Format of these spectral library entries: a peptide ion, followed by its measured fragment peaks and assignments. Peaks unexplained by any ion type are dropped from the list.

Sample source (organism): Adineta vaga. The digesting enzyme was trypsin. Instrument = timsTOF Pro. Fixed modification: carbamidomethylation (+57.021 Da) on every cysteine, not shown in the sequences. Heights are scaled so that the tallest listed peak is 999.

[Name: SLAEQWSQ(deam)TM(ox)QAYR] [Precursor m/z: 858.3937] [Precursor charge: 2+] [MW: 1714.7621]
272.158	117 "b3"
329.148	196 "AEQ internal"
338.184	100 "y2"
373.210	94 "a4"
383.194	183 "b4-18"
401.203	347 "b4"
409.223	297 "y3"
444.189	91 "EQW internal"
511.249	163 "b5-18"
529.265	441 "b5"
537.281	150 "y4"
649.290	147 "y10-18^2+"
649.787	200 "y10-17^2+"
658.294	96 "y10^2+"
658.795	138 "y10^2+ iso1"
684.313	190 "y5"
687.348	199 "a6"
697.333	130 "b6-18"
698.322	114 "b6-17"
715.339	709 "b6"
722.809	134 "y11^2+"
749.327	106 "y12-18^2+"
758.327	142 "y12^2+"
785.365	538 "y6"
802.377	93 "b7"
805.857	113 "y13-18^2+"
849.380	340 "precursor-18^2+"
850.406	191 "y7-64"
913.411	97 "b8-18"
914.406	620 "y7"
1001.439	999 "y8"
1187.514	504 "y9"
1188.521	565 "y9 iso1"
1315.589	90 "y10"
1444.626	97 "y11"
Reliability: 99%

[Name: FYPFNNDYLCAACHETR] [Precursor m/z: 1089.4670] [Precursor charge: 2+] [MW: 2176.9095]
276.163	90 "y2"
283.146	68 "a2"
542.274	77 "y4"
751.307	70 "PFNNDY internal"
773.336	125 "y6"
783.354	77 "b6"
844.378	128 "y7"
898.362	86 "b7"
934.398	999 "y15^2+"
1004.406	107 "y8"
1061.456	106 "b8"
1080.954	298 "precursor-17^2+"
Reliability: 99%

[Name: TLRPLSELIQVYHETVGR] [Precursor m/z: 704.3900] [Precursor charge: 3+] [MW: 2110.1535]
371.243	97 "b3"
431.214	117 "y7^2+"
432.251	77 "y4"
535.775	82 "y9-18^2+"
536.272	169 "y9-17^2+"
544.772	137 "y9^2+"
561.300	438 "y5"
576.341	92 "b10^2+"
625.873	124 "b11^2+"
668.409	143 "b6"
698.359	623 "y6"
698.718	130 "precursor-17^3+"
769.456	145 "a7"
775.947	134 "b13^2+"
797.448	305 "b7"
861.424	593 "y7"
870.971	92 "y15^2+"
910.534	999 "b8"
960.492	401 "y8"
1023.621	238 "b9"
1088.554	110 "y9"
1151.680	143 "b10"
Reliability: 99%

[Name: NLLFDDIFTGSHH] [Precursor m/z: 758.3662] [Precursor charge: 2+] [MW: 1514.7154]
200.141	94 "a2"
228.134	225 "b2"
341.219	615 "b3"
378.131	68 "FDD internal"
380.168	57 "y3"
437.192	289 "y4"
520.222	78 "y5-18"
538.241	342 "y5"
586.287	81 "b5-17"
603.318	109 "b5"
644.803	197 "y11^2+"
667.295	76 "y6-18"
685.305	999 "y6"
718.346	84 "b6"
798.390	382 "y7"
813.418	73 "b7-18"
913.416	418 "y8"
1010.432	65 "y9-18"
1028.447	749 "y9"
1157.507	118 "y10-18"
1175.507	958 "y10"
1288.597	395 "y11"
Reliability: 99%

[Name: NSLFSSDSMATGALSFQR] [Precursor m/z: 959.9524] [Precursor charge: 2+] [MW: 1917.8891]
297.153	203 "b3-18"
303.176	101 "y2"
315.168	562 "b3"
437.165	93 "FSSD internal"
450.247	185 "y3"
462.233	531 "b4"
531.255	144 "b5-18"
537.279	999 "y4"
549.265	148 "b5"
618.288	135 "b6-18"
619.271	57 "b6-17"
636.302	91 "b6"
650.362	610 "y5"
721.406	403 "y6"
751.324	121 "b7"
778.420	823 "y7"
802.871	229 "y15^2+"
820.346	183 "b8-18"
838.358	129 "b8"
859.416	173 "y16^2+"
879.468	848 "y8"
893.925	58 "y17-18^2+"
950.507	833 "y9"
950.946	198 "precursor-18^2+"
951.394	114 "b9-18"
951.445	376 "precursor-17^2+"
952.385	126 "b9-17"
1022.432	83 "b10-18"
1040.443	189 "b10"
1081.541	360 "y10"
1141.480	114 "b11"
1168.581	215 "y11"
1283.608	243 "y12"
1370.639	192 "y13"
1371.638	207 "y13 iso1"
1457.670	313 "y14"
1458.678	329 "y14 iso1"
1604.747	59 "y15"
Reliability: 99%